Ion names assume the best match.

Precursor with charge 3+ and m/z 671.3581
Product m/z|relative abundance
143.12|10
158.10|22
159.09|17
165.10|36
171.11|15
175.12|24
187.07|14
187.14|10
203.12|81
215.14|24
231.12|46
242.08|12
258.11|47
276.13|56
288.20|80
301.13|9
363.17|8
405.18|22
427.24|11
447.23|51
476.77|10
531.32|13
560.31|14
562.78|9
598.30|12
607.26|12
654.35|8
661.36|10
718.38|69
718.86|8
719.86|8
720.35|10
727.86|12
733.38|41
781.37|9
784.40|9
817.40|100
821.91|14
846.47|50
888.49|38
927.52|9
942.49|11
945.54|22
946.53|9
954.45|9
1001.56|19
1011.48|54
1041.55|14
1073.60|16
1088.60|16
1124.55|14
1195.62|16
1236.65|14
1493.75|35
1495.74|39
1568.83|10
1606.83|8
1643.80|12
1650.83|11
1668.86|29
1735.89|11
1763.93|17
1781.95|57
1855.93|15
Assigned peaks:
143.12	LG-CO internal
171.11	LG internal
175.12	y1
187.14	LT-CO internal
203.12	a2
215.14	LT internal
231.12	b2
427.24	b4-H2O
447.23	y5
560.31	y6
562.78	b11++
598.30	b12++
661.36	y7
718.38	y8
718.86	y16-H2O++
727.86	y16++
784.40	y17++
888.49	y10
1001.56	y11
1011.48	b10
1088.60	y12
1195.62	b12
1650.83	y18-H2O
1668.86	y18
1763.93	y19-H2O
1781.95	y19
Possible peptides:
  MVLTLGGDHSIAVGTIGGSAR (0.99)
Modified residues: none
Elemental formula: C85H146N26O28S
Mass error: +0.2 ppm
Intensity explained: 44%
Neutral mass: 2011.052 Da
Order taken from the database: M1-V2, G6-H9, G17-A20

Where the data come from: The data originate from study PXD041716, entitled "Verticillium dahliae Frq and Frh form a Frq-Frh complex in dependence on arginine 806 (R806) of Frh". Sample species: Verticillium dahliae JR2. Sample conditions: strain: JR2; material: mycelium; medium: simulated xylem medium; time: 2 days; extract: GFP pull-down eluate. Proteolysis was carried out with trypsin. Which instrument? Q Exactive HF. The software merged each recognised isotope cluster into one peak at charge 1.